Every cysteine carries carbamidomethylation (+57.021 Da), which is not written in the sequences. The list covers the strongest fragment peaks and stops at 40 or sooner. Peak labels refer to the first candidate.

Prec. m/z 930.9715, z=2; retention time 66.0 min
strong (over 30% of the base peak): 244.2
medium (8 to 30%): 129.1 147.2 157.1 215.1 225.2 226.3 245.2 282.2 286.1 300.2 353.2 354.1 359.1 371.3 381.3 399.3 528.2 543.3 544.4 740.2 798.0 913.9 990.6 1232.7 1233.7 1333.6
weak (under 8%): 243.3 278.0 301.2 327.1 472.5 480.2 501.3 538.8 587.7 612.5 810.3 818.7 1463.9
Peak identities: y1 +K 147.2, y2 +P 244.2, y3 +D 359.1, y5 +AI 543.3, y12 1232.7, y13 +T 1333.6, y16++ +GVE 810.3, b2 +EI 243.3, b3 +G 300.2, b4 +V 399.3, b5 +E 528.2, y1-H2O 129.1, b2-H2O 225.2, b3-H2O 282.2, b4-H2O 381.3, a2 215.1, a4 371.3
Leading candidate: EIGVETGGSNVQFAIDPK
Estimated confidence: near certain
Mods: none | Chemical formula: C81H129N21O29 | Mass error: +1.0 ppm | Matched intensity: 57% | Protein match: Carbamoyl phosphate synthase large chain (carB, A0AAX3WIG1) | Location: 328-345 | Residues the ladder does not order: E1-I2, G7-F13, A14-I15

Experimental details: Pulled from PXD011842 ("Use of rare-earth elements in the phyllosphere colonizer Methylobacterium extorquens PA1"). Sample organism: Methylorubrum extorquens PA1. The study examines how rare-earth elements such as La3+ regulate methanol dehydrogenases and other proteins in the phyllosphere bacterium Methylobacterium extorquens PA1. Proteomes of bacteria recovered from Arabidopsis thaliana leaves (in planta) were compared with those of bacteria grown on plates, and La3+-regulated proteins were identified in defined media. The sample: strain: PA1; material: bacterial cells. Digestion protease: trypsin. MS2 spectra: HCD, acquired on Orbitrap Fusion. The fragment scans are low resolution (about ±0.5 m/z).